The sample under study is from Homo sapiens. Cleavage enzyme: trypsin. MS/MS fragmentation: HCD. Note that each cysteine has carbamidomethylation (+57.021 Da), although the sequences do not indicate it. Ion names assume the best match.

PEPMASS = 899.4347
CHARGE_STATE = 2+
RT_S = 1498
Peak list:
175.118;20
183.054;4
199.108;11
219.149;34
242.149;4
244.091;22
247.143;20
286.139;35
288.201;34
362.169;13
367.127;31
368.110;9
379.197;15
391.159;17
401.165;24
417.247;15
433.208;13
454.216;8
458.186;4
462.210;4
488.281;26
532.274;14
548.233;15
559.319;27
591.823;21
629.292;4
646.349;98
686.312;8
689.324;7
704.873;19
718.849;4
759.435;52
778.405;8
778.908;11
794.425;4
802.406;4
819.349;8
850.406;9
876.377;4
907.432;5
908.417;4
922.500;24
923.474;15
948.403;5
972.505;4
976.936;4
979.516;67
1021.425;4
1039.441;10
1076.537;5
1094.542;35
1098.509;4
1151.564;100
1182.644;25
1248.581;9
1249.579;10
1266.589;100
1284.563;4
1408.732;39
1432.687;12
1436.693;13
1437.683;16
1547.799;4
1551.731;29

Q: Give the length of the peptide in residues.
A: 16 residues in total.

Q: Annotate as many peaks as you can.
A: 646.349 y_6; 979.516 y_9; 759.435 y_7; 219.149 a_2; 288.201 y_2; 1551.731 y_14; 559.319 y_5; 488.281 y_4; 922.500 y_8; 247.143 b_2; 175.118 y_1; 417.247 y_3; 1436.693 y_13; 362.169 b_3; 1039.441 b_9; 1249.579 y_12-NH3 13C; 1248.581 y_12-NH3; 819.349 b_7; 1076.537 y_10-NH3; 876.377 b_8; 718.849 y_13++; 1021.425 b_9-H2O

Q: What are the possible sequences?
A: VFDK[Carbamyl]DGNGYISAAELR - 0.90

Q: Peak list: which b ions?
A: b2, b3, b7, b8 and b9.

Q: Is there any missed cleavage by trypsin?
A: Missed sites: 0.

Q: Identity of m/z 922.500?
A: At m/z 922.500: y_8, corresponding to the last 8 residues (YISAAELR), charge 1+.